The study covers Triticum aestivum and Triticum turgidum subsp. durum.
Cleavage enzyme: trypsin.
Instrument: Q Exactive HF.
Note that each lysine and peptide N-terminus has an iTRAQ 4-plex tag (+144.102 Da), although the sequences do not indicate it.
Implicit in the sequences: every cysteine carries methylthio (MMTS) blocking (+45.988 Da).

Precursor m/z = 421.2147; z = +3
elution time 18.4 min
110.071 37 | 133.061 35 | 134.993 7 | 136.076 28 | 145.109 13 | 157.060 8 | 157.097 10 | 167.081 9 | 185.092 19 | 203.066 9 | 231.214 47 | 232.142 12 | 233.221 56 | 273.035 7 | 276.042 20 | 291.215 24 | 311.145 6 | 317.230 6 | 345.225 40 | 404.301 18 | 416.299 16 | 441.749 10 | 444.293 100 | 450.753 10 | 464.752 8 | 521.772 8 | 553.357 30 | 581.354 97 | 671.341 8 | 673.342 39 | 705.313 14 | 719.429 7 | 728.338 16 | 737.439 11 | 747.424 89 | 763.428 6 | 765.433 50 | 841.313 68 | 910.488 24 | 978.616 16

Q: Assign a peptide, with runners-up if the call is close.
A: SIVHPSYNSN
ID confidence: high

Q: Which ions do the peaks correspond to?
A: Imm-H (110.071) | y1 (133.061) | Imm-Y (136.076) | intact tag (145.109) | internal-PS-28 (157.097) | internal-PS-18 (167.081) | internal-PS (185.092) | y2-17 (203.066) | b1 (232.142) | a2 (317.230) | b2 (345.225) | a3 (416.299) | b3 (444.293) | b7^2 (464.752) | b8^2 (521.772) | a4 (553.357) | b4 (581.354) | a6 (737.439) | b6-18 (747.424) | b6 (765.433) | b7-18 (910.488)

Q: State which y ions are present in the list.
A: y1.

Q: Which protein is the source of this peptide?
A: Serine protease 1 (PRSS1, P00760, Bos taurus), residues 93 to 102.